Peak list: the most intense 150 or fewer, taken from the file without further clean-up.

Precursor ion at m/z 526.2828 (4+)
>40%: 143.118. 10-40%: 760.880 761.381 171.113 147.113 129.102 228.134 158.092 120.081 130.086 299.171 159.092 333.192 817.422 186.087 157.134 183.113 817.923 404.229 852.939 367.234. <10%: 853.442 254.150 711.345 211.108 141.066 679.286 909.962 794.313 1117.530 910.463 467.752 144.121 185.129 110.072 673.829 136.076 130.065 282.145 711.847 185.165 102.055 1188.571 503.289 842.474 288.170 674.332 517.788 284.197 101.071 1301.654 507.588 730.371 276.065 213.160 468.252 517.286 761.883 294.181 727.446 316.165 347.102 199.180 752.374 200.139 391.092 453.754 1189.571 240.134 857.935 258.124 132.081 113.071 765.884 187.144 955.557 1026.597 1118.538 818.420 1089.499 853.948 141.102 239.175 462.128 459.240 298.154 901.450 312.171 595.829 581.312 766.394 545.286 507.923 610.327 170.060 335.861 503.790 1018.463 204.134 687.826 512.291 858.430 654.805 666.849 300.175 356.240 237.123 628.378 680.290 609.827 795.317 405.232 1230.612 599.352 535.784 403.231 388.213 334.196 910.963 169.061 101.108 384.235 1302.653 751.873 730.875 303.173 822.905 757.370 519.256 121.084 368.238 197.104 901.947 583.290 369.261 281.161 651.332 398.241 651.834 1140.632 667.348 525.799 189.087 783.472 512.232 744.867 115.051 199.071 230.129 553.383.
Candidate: GLLNAIVIRETKDC[Carbamidomethyl]DAWK
Estimated probability: 99%
Modifications: carbamidomethylation on C14 | Chemical formula: C92H152N26O28S | Monoisotopic mass: 2101.0990 Da | Mass error: +1.5 ppm | Protein: Ornithine aminotransferase, mitochondrial (Oat, P29758) | Residues: 375-392 | Taxon: Mus musculus | Measured neutral mass: 2101.102 Da | Stretches of unproven order: G1-L2, R9-E10, T11-K12
Interpreted peaks: 147.113 y1 | 333.192 y2 | 404.229 y3 | 519.256 y4 | 679.286 y5 | 794.313 y6 | 512.232 y8 2+ | 654.805 y10 2+ | 711.345 y11 2+ | 760.880 y12 2+ | 507.588 y12 3+ | 817.422 y13 2+ | 545.286 y13 3+ | 852.939 y14 2+ | 909.962 y15 2+ | 171.113 b2 | 284.197 b3 | 398.241 b4 | 129.102 y1-H2O | 130.086 y1-NH3 | 316.165 y2-NH3 | 751.873 y12-H2O 2+ | 901.450 y15-NH3 2+ | 143.118 a2 | 157.134 int. AI-CO | 158.092 int. NA-CO | 185.129 int. AI | 185.165 int. IV-CO | 186.087 int. NA | 200.139 int. LN-CO | 213.160 int. IV | 228.134 int. LN | 230.129 int. AW-CO | 258.124 int. AW | 276.065 int. DC[Carbamidomethyl] | 299.171 int. LNA | 347.102 int. C[Carbamidomethyl]DA | 369.261 int. VIR | 391.092 int. DC[Carbamidomethyl]D | 462.128 int. DC[Carbamidomethyl]DA | 101.108 imm. K | 102.055 imm. E | 159.092 imm. W | 144.121 a2 M+1 | 300.175 int. LNA M+1 | 334.196 y2 M+1 | 405.232 y3 M+1 | 507.923 y12 3+ M+1 | 680.290 y5 M+1 | 711.847 y11 2+ M+1 | 752.374 y12-H2O 2+ M+1 | 761.381 y12 2+ M+1 | 761.883 y12 2+ M+2 | 795.317 y6 M+1 | 817.923 y13 2+ M+1 | 818.420 y13 2+ M+2 | 853.442 y14 2+ M+1 | 853.948 y14 2+ M+2 | 901.947 y15-NH3 2+ M+1 | 910.463 y15 2+ M+1 | 910.963 y15 2+ M+2

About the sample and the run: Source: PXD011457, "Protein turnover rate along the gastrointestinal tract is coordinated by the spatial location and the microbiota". Species of origin: Mus musculus. Sample details: fraction: SAX fraction pH 3. Peptides were generated by digestion with trypsin. Fragmentation method: HCD.